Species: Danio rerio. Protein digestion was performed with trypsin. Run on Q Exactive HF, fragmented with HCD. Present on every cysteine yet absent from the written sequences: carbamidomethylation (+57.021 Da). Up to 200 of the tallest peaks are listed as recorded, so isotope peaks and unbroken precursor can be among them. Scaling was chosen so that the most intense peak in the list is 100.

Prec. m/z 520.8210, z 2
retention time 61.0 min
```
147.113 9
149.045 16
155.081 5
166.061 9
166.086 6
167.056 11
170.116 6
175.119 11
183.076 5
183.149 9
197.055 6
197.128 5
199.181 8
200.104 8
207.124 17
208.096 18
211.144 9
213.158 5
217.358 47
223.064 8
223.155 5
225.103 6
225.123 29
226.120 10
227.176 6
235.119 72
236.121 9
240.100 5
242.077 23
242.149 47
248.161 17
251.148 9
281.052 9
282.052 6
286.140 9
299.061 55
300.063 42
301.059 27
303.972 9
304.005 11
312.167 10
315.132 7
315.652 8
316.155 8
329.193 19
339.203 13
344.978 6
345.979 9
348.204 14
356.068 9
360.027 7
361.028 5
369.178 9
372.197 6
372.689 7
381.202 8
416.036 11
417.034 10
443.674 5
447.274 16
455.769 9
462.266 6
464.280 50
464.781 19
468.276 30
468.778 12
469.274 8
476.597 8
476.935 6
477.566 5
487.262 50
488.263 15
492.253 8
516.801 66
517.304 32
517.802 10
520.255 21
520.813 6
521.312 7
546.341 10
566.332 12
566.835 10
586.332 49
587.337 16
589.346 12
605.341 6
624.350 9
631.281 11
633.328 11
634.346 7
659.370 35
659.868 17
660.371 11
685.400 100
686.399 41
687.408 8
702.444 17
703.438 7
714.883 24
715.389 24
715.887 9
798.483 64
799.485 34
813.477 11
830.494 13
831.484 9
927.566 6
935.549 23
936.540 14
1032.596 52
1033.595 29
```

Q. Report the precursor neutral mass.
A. With 1.00728 as the proton mass, (m/z − 1.00728) × 2 = 1039.627 Da.

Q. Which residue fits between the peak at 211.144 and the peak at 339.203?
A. Here the gap is 128.059, a match for glutamine (Q) with its residue mass of 128.059.

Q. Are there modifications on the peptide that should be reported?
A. The answer is no.

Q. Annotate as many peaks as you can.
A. y1 147.113, y2 248.161, y6 702.444, y7 830.494, y8^2 464.280, b2 211.144, b3 339.203, y7-17 813.477, y8-17^2 455.769, a2 183.149, y8^2 isotope 464.781

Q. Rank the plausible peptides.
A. LPQIIVETK, 99%

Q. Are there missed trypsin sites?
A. No site was missed.

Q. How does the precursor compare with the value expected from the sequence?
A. That is an error of -0.3 ppm, since the calculated m/z is 520.8211.